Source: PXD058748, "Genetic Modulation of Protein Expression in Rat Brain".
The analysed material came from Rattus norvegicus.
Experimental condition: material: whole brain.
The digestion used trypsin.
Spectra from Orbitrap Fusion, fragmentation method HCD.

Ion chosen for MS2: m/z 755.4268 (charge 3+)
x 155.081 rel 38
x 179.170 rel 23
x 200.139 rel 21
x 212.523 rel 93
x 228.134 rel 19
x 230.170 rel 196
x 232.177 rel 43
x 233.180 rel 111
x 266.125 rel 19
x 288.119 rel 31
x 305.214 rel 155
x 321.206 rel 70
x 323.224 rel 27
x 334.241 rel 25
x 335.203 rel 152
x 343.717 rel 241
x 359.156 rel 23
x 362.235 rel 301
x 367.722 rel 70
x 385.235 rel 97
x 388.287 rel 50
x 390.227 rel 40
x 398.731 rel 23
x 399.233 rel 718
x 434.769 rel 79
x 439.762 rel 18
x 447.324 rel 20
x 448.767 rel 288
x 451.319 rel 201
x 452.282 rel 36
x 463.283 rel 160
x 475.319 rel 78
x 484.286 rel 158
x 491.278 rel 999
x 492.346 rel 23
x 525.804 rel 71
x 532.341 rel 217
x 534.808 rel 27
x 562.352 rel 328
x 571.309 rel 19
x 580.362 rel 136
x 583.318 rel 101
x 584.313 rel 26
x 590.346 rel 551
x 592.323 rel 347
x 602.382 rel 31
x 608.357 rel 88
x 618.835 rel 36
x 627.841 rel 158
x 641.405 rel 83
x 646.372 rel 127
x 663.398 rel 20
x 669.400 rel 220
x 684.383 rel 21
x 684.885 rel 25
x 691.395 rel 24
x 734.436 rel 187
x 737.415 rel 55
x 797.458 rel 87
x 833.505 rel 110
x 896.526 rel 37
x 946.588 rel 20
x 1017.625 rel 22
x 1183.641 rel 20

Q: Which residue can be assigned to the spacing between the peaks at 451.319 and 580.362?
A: The spacing of 129.043 matches glutamate (E), whose residue mass is 129.043.

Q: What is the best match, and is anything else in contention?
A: [TMTpro]-GLGHQVATDALVAM[Oxidation]EK[TMTpro]
Probability: 99%

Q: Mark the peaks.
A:
399.233	b5(2+)
592.323	b9(2+)
562.352	y2-H2O
362.235	b1
448.767	b6(2+)
669.400	b4
532.341	b3
451.319	y1
734.436	y4-CH4SO
484.286	b7(2+)
627.841	b10(2+)
305.214	whole tag
335.203	b4(2+)
580.362	y2
833.505	y5-CH4SO
583.318	b9-H2O(2+)
797.458	b5
641.405	a4
475.319	b2
525.804	b8-H2O(2+)
390.227	b5-H2O(2+)
896.526	b6
618.835	b10-H2O(2+)
288.119	internal-ATD
534.808	b8(2+)
334.241	a1
684.885	b11(2+) 13C
359.156	internal-ATDA
1017.625	y7-CH4SO
200.139	internal-QV-CO
684.383	b11(2+)
1183.641	b9
946.588	y6-CH4SO
447.324	a2
663.398	y3-CH4SO
266.125	internal-HQ
228.134	internal-QV
439.762	b6-H2O(2+)

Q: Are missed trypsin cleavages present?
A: Zero.

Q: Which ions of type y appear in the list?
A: y1 and y2.

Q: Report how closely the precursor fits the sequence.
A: The calculated m/z comes out at 755.4237, for an error of +4.2 ppm.

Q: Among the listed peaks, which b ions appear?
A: b1, b2, b3, b4, b5, b6, b7, b8, b9, b10 and b11.